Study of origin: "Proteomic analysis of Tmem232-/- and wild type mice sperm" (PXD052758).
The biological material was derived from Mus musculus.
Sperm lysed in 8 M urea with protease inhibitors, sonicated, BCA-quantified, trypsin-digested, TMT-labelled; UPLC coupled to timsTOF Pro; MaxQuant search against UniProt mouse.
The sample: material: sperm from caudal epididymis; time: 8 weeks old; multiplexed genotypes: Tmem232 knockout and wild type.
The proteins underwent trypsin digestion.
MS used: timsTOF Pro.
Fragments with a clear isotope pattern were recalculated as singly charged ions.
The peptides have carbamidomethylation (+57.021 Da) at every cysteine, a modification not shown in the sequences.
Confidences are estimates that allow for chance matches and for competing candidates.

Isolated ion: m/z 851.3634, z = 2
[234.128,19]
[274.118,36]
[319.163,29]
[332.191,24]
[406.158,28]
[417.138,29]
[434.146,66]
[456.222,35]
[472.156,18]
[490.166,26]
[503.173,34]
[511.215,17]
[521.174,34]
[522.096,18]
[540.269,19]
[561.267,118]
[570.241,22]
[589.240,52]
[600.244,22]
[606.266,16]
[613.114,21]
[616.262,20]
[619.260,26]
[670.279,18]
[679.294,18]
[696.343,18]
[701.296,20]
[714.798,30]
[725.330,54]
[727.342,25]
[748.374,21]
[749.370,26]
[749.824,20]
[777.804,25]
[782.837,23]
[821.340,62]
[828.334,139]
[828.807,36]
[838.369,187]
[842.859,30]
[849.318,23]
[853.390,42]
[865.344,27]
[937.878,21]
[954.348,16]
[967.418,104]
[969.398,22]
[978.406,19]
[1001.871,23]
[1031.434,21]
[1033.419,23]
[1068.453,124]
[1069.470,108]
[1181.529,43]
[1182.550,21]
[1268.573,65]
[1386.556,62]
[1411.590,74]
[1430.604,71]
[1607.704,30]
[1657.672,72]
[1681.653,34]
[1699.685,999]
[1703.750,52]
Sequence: SWCSLTENYNQDGK (confidence 0.99)
Chemical formula: C71H104N20O27S | Calculated mass: 1700.7100 Da | Precursor error: +1.3 ppm | Backbone bonds with an ion: 9 of 13 | Observed mass: 1700.712 Da | Order taken from the database: S1-W2, N10-Q11, D12-K14
What each peak is: [(319.163, "y(3)"), (561.267, "y(5)"), (838.369, "y(7)"), (967.418, "y(8)"), (1068.453, "y(9)"), (1181.529, "y(10)"), (1268.573, "y(11)"), (714.798, "y(12)++"), (274.118, "b(2)"), (434.146, "b(3)"), (521.174, "b(4)"), (978.406, "b(8)"), (821.340, "y(7)-NH3"), (1411.590, "y(12)-NH3"), (503.173, "b(4)-H2O"), (616.262, "b(5)-H2O"), (406.158, "a(3)"), (842.859, "p-NH3++")]